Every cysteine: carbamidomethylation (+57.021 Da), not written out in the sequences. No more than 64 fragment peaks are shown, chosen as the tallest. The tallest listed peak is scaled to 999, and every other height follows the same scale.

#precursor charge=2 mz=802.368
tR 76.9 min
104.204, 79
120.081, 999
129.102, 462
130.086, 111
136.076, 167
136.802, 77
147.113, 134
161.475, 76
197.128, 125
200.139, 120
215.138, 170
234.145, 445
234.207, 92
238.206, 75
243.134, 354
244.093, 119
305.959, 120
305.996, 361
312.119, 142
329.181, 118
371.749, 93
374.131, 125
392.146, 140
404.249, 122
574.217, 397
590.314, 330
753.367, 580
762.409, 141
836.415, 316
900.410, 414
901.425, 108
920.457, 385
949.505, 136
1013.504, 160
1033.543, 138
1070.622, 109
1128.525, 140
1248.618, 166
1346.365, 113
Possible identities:
1. QAEFDIM(+15.99)YGEGISK (0.99)
Elemental formula: C70H106N16O25S
Theoretical neutral mass: 1602.7236 Da
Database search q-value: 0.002
Species: Clostridioides difficile
Residues whose order the peaks leave open: Q1-F4, G9-E10, G11-I12
Fragment assignments:
y1 +K: 147.113
y2 +S: 234.145
y4 +GI: 404.249
y6 +GE: 590.314
y7 +Y: 753.367
y8 +M(+15.99): 900.410
y9 +I: 1013.504
y10 +D: 1128.525
y1-H2O: 129.102
y1-NH3: 130.086
y8-CH4SO: 836.415
y9-CH4SO: 949.505
b3-NH3: 312.119
b5-NH3: 574.217
int GEG: 244.093
int EFD: 392.146
Imm-F: 120.081
Imm-Y: 136.076

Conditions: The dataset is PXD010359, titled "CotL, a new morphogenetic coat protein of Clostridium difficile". Derived from Clostridioides difficile 630. Sample conditions: strain: 630; material: spores; extract: total spore proteins, urea 8 M. The proteins underwent trypsin digestion. The mass spectrometer used was Q Exactive HF, with HCD as the fragmentation method.